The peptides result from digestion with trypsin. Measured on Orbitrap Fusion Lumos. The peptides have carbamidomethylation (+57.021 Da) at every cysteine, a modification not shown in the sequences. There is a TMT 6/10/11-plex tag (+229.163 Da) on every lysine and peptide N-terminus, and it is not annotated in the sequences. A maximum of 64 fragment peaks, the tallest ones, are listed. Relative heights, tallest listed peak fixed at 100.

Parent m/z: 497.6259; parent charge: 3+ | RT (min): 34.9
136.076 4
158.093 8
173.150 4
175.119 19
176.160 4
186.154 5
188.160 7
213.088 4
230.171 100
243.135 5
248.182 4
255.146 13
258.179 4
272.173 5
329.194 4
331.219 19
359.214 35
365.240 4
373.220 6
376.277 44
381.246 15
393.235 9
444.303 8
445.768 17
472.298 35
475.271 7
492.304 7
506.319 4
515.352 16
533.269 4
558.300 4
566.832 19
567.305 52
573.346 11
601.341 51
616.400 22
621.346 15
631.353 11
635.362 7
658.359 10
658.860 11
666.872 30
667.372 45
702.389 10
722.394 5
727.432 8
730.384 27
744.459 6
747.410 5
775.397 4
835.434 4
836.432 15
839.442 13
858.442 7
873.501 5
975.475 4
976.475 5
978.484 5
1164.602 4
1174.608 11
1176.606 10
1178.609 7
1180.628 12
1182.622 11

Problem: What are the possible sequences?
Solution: ELEEQTRK (prob. 99%)

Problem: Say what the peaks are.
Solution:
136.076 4 ?
158.093 8 ?
173.150 4 ?
175.119 19 ?
176.160 4 ?
186.154 5 ?
188.160 7 ?
213.088 4 ?
230.171 100 whole tag
243.135 5 ?
248.182 4 ?
255.146 13 ?
258.179 4 y(2)-NH3++
272.173 5 ?
329.194 4 ?
331.219 19 a(1)
359.214 35 b(1)
365.240 4 ?
373.220 6 ?
376.277 44 y(1)
381.246 15 y(4)++
393.235 9 ?
444.303 8 a(2)
445.768 17 y(5)++
472.298 35 b(2)
475.271 7 ?
492.304 7 ?
506.319 4 ?
515.352 16 y(2)-NH3
533.269 4 ?
558.300 4 b(7)++
566.832 19 y(7)++
567.305 52 ?
573.346 11 a(3)
601.341 51 b(3)
616.400 22 y(3)-NH3
621.346 15 ?
631.353 11 ?
635.362 7 ?
658.359 10 ?
658.860 11 ?
666.872 30 ?
667.372 45 ?
702.389 10 a(4)
722.394 5 ?
727.432 8 ?
730.384 27 b(4)
744.459 6 y(4)-NH3
747.410 5 ?
775.397 4 ?
835.434 4 ?
836.432 15 ?
839.442 13 ?
858.442 7 b(5)
873.501 5 y(5)-NH3
975.475 4 ?
976.475 5 ?
978.484 5 ?
1164.602 4 ?
1174.608 11 ?
1176.606 10 ?
1178.609 7 ?
1180.628 12 ?
1182.622 11 ?

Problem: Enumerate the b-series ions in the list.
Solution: b1, b2, b3, b4, b5 and b7.